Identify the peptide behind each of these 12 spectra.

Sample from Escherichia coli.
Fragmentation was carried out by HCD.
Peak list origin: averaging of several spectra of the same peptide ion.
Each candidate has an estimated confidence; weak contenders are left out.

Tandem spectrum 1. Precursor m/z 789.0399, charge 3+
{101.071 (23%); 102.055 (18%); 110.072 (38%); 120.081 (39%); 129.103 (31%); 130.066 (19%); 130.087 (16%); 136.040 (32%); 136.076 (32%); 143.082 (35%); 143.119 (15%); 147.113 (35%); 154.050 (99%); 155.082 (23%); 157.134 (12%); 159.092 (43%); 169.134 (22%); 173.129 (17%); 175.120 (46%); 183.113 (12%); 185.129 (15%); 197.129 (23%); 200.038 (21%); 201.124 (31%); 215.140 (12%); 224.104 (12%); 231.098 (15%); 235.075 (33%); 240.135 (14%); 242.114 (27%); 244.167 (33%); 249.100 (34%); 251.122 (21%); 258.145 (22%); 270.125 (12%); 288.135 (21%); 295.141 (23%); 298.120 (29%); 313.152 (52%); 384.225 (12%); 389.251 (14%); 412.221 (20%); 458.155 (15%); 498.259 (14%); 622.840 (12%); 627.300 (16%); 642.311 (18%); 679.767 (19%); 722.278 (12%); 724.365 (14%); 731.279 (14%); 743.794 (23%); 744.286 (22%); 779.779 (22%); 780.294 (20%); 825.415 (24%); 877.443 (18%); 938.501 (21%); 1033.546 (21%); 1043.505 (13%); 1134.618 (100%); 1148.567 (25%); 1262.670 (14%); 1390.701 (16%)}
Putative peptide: SMPGCAVTEVEIDGVLHEYSTK (prob. 90%)
Source protein: DNA-directed RNA polymerase subunit alpha (rpoA, P0A7Z4)
Taxon: Escherichia coli
Assigned peaks:
- y_3-H2O^2, 159.09
- Imm-H, 110.07
- y_1, 147.11
- Imm-Y, 136.08
- y_1-H2O, 129.10
- b_3-H2O, 298.12
- y_10, 1148.57
- y_9, 1033.55
- a_3, 288.14
- y_7, 877.44
- Imm-E, 102.06
- y_12, 1390.70
- y_1-NH3, 130.09
- y_5, 627.30
- b_5-H2O, 458.16
- y_4, 498.26

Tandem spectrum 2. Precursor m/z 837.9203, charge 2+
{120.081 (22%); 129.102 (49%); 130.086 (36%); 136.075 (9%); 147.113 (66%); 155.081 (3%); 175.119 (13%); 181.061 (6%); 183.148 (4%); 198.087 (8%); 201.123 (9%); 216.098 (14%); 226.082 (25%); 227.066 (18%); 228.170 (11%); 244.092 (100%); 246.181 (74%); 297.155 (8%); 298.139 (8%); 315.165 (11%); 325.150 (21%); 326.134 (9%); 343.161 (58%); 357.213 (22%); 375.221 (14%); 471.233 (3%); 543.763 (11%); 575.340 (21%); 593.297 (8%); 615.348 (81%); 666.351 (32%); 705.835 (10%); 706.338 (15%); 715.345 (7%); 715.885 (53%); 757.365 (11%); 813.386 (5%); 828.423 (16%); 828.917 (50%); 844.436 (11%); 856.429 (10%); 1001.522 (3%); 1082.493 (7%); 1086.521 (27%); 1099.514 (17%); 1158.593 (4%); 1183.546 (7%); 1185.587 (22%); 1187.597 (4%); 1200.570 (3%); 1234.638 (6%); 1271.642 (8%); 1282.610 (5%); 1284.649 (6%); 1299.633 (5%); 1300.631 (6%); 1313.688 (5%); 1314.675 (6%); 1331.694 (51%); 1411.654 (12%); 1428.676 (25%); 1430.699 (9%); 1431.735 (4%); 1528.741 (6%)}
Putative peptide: Q[Deamidated]DVPSFRPGDTVEVK (prob. 99%)
Source protein: Large ribosomal subunit protein bL19 (rplS, P0A7K6)
Taxon: Escherichia coli
Assigned peaks:
- y_2, 246.18
- y_1, 147.11
- y_13^2, 715.89
- y_12, 1331.69
- prec-H2O^2, 828.92
- y_1-H2O, 129.10
- y_1-NH3, 130.09
- y_12^2, 666.35
- Imm-F, 120.08
- y_3-H2O, 357.21
- y_5, 575.34
- b_2-H2O, 227.07
- y_3, 375.22
- b_13-H2O, 1411.65
- y_8, 844.44
- y_2-H2O, 228.17
- TV internal, 201.12
- b_3-H2O, 326.13
- b_11-H2O, 1183.55
- b_10-H2O, 1082.49
- b_14, 1528.74
- y_11, 1234.64
- y_12-NH3, 1314.68
- b_7-H2O, 813.39
- b_12-H2O, 1282.61
- y_12-H2O, 1313.69
- PG internal, 155.08

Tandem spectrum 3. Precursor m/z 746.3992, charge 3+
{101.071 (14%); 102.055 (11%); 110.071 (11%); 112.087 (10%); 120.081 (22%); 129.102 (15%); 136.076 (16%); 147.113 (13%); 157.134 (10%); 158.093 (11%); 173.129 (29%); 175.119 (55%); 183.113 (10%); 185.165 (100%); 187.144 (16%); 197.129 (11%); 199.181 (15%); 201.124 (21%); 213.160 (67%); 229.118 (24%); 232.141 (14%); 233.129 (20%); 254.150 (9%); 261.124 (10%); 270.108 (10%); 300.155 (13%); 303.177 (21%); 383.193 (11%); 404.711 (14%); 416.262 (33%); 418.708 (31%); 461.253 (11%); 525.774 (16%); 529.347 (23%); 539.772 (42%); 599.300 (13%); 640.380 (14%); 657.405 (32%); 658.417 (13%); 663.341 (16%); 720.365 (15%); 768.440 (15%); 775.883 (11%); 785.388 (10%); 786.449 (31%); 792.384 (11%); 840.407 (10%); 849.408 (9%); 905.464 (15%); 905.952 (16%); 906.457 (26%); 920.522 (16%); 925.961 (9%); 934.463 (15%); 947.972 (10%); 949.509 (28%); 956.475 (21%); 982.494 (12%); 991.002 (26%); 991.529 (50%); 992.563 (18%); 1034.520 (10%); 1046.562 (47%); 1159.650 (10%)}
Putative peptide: VLLTLEELELPYEQILAGR and a potassium ion in place of a proton (+37.956 Da), position not fixed by the fragments (prob. 99%)
Source protein: Glutathione S-transferase GstB (gstB, P0ACA7)
Taxon: Escherichia coli
Assigned peaks:
- a_2, 185.17
- b_2, 213.16
- y_1, 175.12
- y_9, 1046.56
- y_4, 416.26
- y_6, 657.41
- y_7, 786.45
- b_8, 949.51
- y_15^2 M+1, 906.46
- y_5, 529.35
- y_3, 303.18
- y_16^2, 956.48
- PY-CO internal, 233.13
- y_15^2, 905.95
- Imm-Y, 136.08
- y_7-H2O, 768.44
- y_6-NH3, 640.38
- y_2, 232.14
- Imm-Q, 101.07
- y_6 M+1, 658.42
- y_1-NH3, 158.09
- Imm-E, 102.06
- y_13-H2O^2, 775.88
- PY internal, 261.12
- y_10, 1159.65
- y_14-H2O^2, 840.41
- Imm-R-NH3, 112.09
- y_16-NH3^2, 947.97
- y_14^2, 849.41

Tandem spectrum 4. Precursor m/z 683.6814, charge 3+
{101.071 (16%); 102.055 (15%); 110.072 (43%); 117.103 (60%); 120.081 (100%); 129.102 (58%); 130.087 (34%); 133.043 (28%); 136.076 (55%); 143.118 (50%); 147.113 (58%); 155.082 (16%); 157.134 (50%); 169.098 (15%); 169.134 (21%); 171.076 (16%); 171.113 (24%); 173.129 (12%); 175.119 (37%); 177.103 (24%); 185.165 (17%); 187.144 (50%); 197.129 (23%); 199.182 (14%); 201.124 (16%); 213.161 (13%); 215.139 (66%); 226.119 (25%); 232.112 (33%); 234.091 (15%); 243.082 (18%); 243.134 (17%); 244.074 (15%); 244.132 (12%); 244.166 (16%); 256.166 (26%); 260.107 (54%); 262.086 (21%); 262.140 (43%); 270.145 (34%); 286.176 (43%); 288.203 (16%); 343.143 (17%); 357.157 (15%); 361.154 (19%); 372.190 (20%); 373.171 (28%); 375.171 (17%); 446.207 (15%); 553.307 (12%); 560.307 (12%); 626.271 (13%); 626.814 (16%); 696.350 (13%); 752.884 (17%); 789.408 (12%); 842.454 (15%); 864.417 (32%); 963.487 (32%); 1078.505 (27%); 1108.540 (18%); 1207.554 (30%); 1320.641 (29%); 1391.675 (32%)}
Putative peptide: VC[Carbamidomethyl]TLALALEDVGPQAVQDK, carrying a sodium ion in place of a proton (+21.982 Da) at an undetermined site (prob. 99%)
Source protein: Glutaminase 1 (glsA1, P77454)
Taxon: Escherichia coli
Assigned peaks:
- y_1, 147.11
- y_1-H2O, 129.10
- b_2, 260.11
- TLA internal, 286.18
- y_2, 262.14
- y_1-NH3, 130.09
- a_2, 232.11
- y_13, 1391.68
- y_12, 1320.64
- Imm-C(cam), 133.04
- y_3-NH3, 373.17
- y_10, 1078.51
- ALA internal, 256.17
- y_3-H2O, 372.19
- b_3, 361.15
- b_10, 1108.54
- C[Carbamidomethyl]TL internal, 375.17
- b_3-H2O, 343.14
- y_14^2, 752.88
- Imm-Q, 101.07
- Imm-E, 102.06
- C[Carbamidomethyl]TLA internal, 446.21
- C[Carbamidomethyl]TL-H2O internal, 357.16
- y_13^2, 696.35
- y_5, 560.31
- y_2-H2O, 244.13

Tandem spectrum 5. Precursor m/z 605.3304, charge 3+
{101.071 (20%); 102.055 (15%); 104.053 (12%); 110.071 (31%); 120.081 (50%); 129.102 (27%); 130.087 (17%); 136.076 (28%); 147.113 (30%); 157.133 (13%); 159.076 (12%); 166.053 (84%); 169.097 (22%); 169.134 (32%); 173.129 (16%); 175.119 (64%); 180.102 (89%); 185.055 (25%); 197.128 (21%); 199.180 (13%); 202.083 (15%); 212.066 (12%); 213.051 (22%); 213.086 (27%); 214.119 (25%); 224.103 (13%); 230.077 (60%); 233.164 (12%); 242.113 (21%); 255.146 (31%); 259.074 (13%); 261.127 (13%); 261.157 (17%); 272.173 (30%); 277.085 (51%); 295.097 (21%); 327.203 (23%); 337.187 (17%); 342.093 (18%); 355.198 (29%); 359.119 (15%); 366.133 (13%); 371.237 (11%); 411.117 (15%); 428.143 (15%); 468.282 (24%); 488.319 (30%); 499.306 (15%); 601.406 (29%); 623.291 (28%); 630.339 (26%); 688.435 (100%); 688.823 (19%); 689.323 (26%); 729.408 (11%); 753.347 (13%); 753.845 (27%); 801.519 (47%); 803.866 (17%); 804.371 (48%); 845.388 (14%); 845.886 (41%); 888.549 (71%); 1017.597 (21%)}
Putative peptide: GPGTVRDNESLSLSILR (prob. 90%)
Assigned peaks:
- y_6, 688.44
- y_8, 888.55
- y_1, 175.12
- y_7, 801.52
- y_4, 488.32
- PGTV internal, 355.20
- y_5, 601.41
- y_9, 1017.60
- DNE internal, 359.12
- Imm-E, 102.06

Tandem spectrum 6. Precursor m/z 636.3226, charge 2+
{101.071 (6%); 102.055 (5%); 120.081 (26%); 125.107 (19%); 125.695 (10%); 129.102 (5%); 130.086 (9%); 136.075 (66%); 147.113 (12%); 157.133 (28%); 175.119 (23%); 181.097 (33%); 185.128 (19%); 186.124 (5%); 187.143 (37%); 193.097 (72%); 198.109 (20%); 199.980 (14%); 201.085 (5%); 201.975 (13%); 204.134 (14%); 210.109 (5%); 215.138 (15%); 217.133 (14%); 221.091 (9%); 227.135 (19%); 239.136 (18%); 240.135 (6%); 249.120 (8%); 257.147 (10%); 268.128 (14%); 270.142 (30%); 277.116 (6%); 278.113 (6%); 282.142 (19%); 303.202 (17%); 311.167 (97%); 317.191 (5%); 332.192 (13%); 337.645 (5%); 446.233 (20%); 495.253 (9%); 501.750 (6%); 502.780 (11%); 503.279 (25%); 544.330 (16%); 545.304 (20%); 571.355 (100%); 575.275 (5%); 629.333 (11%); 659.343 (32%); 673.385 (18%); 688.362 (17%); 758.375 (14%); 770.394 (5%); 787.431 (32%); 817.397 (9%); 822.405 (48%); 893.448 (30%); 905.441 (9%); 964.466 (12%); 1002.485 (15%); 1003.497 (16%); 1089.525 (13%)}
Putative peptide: [Methyl]-PASPFENTAPAR (prob. 90%)
Source protein: Protein TonB (tonB, P02929)
Taxon: Escherichia coli
Assigned peaks:
- b_3, 270.14
- Imm-F, 120.08
- y_1, 175.12
- y_9 M+1, 1003.50
- y_9, 1002.49
- y_7, 758.38
- y_10, 1089.53
- y_6, 629.33
- y_8, 905.44
- y_9^2, 501.75
- Imm-E, 102.06

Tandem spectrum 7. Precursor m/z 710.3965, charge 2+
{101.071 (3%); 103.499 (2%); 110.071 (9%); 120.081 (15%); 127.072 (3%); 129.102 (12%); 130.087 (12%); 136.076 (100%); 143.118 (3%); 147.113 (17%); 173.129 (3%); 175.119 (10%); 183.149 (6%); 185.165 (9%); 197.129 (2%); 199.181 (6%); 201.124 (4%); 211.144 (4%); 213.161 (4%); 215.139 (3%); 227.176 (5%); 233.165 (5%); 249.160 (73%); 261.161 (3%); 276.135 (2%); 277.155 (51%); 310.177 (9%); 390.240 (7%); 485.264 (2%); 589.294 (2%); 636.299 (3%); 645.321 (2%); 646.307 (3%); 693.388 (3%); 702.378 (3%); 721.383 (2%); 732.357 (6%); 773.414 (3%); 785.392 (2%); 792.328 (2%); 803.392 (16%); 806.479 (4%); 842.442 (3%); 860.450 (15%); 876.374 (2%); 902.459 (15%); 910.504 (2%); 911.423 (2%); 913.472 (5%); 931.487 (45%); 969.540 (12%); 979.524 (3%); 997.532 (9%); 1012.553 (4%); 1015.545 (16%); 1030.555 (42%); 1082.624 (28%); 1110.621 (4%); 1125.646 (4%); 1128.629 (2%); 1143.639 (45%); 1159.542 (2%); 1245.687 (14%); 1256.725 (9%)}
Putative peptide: YLLVASAIGSLYK, carrying a sodium ion in place of a proton (+21.982 Da) at an undetermined site (prob. 99%)
Source protein: L-serine dehydratase 2 (sdaB, P30744)
Taxon: Escherichia coli
Assigned peaks:
- Imm-Y, 136.08
- a_2, 249.16
- b_2, 277.16
- y_11, 1143.64
- y_9, 931.49
- y_10, 1030.56
- y_8, 860.45
- LV-CO internal, 185.17
- y_12, 1256.73
- b_3, 390.24
- LL-CO internal, 199.18
- LL internal, 227.18
- y_9-H2O, 913.47
- LV internal, 213.16
- y_10-H2O, 1012.55
- SL internal, 201.12
- y_7, 773.41
- y_8-H2O, 842.44
- SL-CO internal, 173.13
- y_6, 702.38
- y_5, 589.29

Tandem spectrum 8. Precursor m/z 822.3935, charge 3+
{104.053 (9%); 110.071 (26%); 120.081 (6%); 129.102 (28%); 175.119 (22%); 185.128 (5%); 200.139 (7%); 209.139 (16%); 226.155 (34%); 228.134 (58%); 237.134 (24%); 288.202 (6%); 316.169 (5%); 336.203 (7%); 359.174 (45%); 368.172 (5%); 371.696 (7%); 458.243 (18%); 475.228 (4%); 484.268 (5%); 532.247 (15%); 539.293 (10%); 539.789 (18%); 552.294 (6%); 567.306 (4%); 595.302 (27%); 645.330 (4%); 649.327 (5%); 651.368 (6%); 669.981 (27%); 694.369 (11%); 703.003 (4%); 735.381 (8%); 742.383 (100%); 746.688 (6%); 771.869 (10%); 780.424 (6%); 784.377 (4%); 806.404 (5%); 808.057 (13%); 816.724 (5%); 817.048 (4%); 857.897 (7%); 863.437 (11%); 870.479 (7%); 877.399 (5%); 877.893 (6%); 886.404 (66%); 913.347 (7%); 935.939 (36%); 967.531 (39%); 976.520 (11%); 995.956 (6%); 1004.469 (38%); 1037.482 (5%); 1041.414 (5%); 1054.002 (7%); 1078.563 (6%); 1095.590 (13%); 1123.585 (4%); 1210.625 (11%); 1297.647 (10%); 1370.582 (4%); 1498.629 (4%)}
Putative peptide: [Carbamyl]-ALMVHVGGDNMSDQPKPLGGGGER (prob. 99%)
Source protein: Superoxide dismutase [Cu-Zn] (sodC, P0AGD1)
Taxon: Escherichia coli
Assigned peaks:
- y_8, 742.38
- y_18^2, 886.40
- b_2, 228.13
- b_3, 359.17
- y_10, 967.53
- y_20^2, 1004.47
- y_19^2, 935.94
- PK internal, 226.16
- b_5, 595.30
- Imm-H, 110.07
- VH internal, 237.13
- y_1, 175.12
- b_4, 458.24
- y_11-NH3^2, 539.79
- VH-CO internal, 209.14
- y_6, 532.25
- y_11, 1095.59
- y_12, 1210.63
- b_6, 694.37
- y_11-H2O^2, 539.29
- y_15^2, 771.87
- y_13, 1297.65
- Imm-M, 104.05
- y_21^2, 1054.00
- y_9, 870.48
- y_17^2, 857.90
- y_8^2, 371.70
- VHV internal, 336.20
- a_2, 200.14
- y_18-NH3^2, 877.89
- y_11-NH3, 1078.56
- y_22^3, 746.69
- prec-NH3^3, 816.72
- y_13^2, 649.33
- MVH internal, 368.17
- y_18-H2O^2, 877.40
- b_10, 1037.48
- y_10^2, 484.27
- prec-NH3^3 M+1, 817.05
- b_13, 1370.58
- y_7, 645.33
- y_5, 475.23
- a_5, 567.31
- y_23^3, 784.38
- y_21^3, 703.00
- b_14, 1498.63

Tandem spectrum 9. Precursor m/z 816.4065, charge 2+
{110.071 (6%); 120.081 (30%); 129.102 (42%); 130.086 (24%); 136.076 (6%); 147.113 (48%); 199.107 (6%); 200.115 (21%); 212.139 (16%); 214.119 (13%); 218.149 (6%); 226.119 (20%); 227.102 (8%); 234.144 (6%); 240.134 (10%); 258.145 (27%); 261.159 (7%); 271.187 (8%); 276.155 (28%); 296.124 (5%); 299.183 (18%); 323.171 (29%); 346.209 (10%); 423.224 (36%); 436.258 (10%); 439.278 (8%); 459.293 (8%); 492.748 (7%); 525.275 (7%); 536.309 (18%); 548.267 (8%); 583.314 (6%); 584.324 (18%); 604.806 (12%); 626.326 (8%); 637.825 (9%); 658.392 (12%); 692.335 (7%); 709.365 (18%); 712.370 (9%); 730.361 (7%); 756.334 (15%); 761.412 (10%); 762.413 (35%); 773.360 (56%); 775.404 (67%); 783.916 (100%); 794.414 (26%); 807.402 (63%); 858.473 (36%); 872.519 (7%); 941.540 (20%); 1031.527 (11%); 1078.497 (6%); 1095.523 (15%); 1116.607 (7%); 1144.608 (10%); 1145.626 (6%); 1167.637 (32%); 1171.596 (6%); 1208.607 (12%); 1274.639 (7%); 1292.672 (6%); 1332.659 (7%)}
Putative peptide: GSVNP[Oxidation]EC[Carbamidomethyl]TLAQLGAAK (prob. 90%)
Source protein: Isocitrate lyase (aceA, P0A9G6)
Taxon: Escherichia coli
Assigned peaks:
- prec-H2O^2, 807.40
- y_1, 147.11
- y_1-H2O, 129.10
- y_1-NH3, 130.09
- b_3-H2O, 226.12
- y_7, 658.39
- y_4, 346.21
- y_12^2, 637.83
- y_5, 459.29
- y_9, 872.52
- y_12, 1274.64
- y_2, 218.15

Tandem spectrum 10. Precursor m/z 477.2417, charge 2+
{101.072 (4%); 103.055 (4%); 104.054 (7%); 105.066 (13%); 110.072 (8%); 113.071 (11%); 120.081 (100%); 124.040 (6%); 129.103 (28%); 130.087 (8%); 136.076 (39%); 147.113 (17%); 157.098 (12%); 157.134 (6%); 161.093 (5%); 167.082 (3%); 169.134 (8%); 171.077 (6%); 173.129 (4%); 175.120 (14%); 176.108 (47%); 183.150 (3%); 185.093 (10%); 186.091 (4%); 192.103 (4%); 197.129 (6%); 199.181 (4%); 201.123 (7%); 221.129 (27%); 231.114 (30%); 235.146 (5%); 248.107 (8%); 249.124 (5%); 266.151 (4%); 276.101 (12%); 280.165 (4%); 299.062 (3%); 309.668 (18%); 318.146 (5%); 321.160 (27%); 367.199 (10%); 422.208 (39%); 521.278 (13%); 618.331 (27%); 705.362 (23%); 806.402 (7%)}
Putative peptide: FTSPVTC[Propionamide]K (prob. 99%)
Source protein: Uroporphyrinogen decarboxylase (hemE, P29680)
Taxon: Escherichia coli
Assigned peaks:
- Imm-F, 120.08
- y_3, 422.21
- b_2-H2O, 231.11
- y_1-H2O, 129.10
- a_2, 221.13
- y_5, 618.33
- y_2, 321.16
- y_6, 705.36
- y_5^2, 309.67
- y_1, 147.11
- y_4, 521.28
- TC[Propionamide] internal, 276.10
- SP-CO internal, 157.10
- SP internal, 185.09
- y_1-NH3, 130.09
- TC[Propionamide]-CO internal, 248.11
- PV-CO internal, 169.13
- y_7, 806.40
- VT internal, 201.12
- PV internal, 197.13
- b_2, 249.12
- b_3-H2O, 318.15
- VT-CO internal, 173.13
- SP-H2O internal, 167.08

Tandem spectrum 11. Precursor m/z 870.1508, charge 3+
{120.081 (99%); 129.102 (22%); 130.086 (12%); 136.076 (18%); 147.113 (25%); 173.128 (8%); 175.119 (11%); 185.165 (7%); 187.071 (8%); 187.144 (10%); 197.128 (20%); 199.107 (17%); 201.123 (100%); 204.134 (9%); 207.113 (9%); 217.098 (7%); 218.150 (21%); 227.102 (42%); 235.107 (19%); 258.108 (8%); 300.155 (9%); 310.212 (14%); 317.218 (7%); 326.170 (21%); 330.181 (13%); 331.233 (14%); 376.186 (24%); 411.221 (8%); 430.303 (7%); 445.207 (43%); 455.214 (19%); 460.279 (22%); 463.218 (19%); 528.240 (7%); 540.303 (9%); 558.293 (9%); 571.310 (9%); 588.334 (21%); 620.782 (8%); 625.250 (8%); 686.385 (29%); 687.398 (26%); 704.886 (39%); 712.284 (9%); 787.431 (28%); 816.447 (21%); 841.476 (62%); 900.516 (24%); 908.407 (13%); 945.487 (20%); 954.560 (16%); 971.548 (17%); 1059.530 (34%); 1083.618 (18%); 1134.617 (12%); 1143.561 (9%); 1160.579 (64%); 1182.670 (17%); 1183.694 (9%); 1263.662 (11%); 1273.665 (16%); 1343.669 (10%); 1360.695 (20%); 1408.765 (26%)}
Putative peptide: NIERTMKLTIPEVELPNAELLGK (prob. 90%)
Source protein: ATP-dependent RNA helicase DeaD (deaD, P0A9P6)
Taxon: Escherichia coli
Assigned peaks:
- y_8, 841.48
- y_13^2, 704.89
- y_13, 1408.77
- y_1, 147.11
- y_1-H2O, 129.10
- y_11, 1182.67
- y_9, 954.56
- y_1-NH3, 130.09
- y_2, 204.13
- y_4, 430.30
- y_3, 317.22

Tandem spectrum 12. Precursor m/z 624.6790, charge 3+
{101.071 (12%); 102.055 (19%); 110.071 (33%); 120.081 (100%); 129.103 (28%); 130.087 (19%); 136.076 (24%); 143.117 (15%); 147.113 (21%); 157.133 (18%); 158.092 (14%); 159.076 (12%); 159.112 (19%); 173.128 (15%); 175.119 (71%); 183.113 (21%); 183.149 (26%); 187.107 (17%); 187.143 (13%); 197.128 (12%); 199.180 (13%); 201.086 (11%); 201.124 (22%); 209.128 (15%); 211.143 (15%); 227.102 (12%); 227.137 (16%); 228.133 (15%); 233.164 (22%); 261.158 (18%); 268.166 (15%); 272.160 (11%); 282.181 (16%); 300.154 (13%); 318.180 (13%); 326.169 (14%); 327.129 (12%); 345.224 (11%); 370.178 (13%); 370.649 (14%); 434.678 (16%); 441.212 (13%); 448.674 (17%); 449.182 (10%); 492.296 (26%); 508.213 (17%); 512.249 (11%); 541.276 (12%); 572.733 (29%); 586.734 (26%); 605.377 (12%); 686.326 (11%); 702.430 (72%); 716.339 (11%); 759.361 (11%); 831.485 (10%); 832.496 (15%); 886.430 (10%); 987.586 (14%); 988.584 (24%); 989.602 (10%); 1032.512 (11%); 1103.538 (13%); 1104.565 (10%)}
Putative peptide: VSLAALTLAFAVSSHAADK (prob. 90%)
Source protein: Glutamine-binding periplasmic protein (glnH, P0AEQ3)
Taxon: Escherichia coli
Assigned peaks:
- Imm-F, 120.08
- Imm-H, 110.07
- y_1-H2O, 129.10
- y_1, 147.11
- a_2, 159.11
- y_1-NH3, 130.09
- b_2, 187.11
- b_3-H2O, 282.18
- b_10, 987.59
- y_11, 1103.54
- FAV internal, 318.18
- y_5, 541.28
- SLA internal, 272.16
- y_10, 1032.51